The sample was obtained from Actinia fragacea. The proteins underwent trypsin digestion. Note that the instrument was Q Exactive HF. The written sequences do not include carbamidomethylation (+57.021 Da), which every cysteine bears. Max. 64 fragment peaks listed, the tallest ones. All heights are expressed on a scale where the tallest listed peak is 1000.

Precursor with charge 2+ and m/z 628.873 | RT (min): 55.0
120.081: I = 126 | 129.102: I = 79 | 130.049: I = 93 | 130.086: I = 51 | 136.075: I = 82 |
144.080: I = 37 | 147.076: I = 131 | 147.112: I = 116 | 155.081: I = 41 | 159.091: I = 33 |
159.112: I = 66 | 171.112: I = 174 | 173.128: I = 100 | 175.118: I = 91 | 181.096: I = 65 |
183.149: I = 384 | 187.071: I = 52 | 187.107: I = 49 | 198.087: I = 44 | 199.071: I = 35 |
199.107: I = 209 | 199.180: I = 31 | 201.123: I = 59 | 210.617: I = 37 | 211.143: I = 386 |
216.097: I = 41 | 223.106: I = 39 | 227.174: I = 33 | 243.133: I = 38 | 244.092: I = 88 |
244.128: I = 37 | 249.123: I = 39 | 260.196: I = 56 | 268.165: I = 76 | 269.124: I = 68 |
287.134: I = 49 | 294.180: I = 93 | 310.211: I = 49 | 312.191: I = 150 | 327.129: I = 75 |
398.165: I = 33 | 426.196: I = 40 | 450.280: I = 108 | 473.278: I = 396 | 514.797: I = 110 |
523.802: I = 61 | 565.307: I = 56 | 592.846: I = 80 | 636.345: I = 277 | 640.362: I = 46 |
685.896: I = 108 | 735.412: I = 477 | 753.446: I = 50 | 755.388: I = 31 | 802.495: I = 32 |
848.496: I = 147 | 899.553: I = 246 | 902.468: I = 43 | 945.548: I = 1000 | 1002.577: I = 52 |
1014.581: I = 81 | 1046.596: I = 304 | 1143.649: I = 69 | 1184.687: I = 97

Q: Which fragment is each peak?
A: {"Imm-Y": 136.075, "internal-VA": 171.112, "y1": 175.118, "internal-PT-18": 181.096, "a2": 183.149, "internal-PT": 199.107, "b2": 211.143, "b3-18": 294.180, "internal-PIV": 310.211, "b3": 312.191, "y8(2+)": 473.278, "y9-18(2+)": 514.797, "y9(2+)": 523.802, "y4": 565.307, "y5": 636.345, "y6": 735.412, "y7": 848.496, "y8": 945.548, "y9": 1046.596, "y10": 1143.649}

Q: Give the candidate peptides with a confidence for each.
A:
* LPTPIVAQYVR (99%)

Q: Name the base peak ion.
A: Peak at m/z 945.548, assigned y8: the last 8 residues (PIVAQYVR), charge 1+.

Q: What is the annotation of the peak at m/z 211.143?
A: What appears at m/z 211.143 is b2, namely the first 2 residues (LP), charge 1+.

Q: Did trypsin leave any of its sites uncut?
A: Missed sites: 0.